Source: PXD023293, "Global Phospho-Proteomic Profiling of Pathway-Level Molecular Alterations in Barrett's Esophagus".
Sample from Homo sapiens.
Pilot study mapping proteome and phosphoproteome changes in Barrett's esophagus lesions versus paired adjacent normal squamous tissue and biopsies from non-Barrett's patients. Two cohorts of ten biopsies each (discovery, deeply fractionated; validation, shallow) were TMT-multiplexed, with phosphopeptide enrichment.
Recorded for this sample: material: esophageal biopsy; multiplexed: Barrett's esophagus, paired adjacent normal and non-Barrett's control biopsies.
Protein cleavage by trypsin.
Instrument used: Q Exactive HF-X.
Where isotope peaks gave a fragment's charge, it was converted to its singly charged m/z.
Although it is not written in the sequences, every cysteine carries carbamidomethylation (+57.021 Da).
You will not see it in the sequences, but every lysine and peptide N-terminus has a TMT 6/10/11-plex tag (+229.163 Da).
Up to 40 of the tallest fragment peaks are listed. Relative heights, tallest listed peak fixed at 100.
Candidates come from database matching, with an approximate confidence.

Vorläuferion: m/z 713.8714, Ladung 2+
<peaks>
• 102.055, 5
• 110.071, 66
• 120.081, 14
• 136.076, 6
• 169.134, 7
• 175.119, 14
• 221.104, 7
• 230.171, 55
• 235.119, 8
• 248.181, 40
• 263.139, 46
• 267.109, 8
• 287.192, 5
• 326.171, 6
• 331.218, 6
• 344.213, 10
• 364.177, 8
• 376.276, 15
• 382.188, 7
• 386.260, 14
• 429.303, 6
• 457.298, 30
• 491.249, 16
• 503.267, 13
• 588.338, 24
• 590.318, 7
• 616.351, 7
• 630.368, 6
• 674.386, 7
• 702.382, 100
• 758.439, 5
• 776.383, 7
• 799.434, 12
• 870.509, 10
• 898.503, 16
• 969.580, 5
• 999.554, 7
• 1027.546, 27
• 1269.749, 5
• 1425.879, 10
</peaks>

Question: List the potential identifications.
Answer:
#1 GVAMNPVEHPF	99%

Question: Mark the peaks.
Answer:
* 102.055 = imm. E
* 110.071 = imm. H
* 120.081 = imm. F
* 230.171 = intact tag
* 235.119 = HP internal
* 263.139 = y2
* 267.109 = EH internal
* 287.192 = b1
* 326.171 = PVE internal
* 382.188 = y3-H2O
* 386.260 = b2
* 429.303 = a3
* 457.298 = b3
* 588.338 = b4
* 674.386 = a5
* 702.382 = b5
* 799.434 = b6
* 870.509 = a7
* 898.503 = b7
* 999.554 = a8
* 1027.546 = b8

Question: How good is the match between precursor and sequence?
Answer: Calculated m/z: 713.8712; error: +0.3 ppm.

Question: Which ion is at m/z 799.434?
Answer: The ion observed at m/z 799.434 is b6. It represents the first 6 residues (GVAMNP), charge 1+.

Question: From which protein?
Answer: Large ribosomal subunit protein uL2 (RPL8, P62917), residues 201 to 211.

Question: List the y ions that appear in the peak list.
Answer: y2.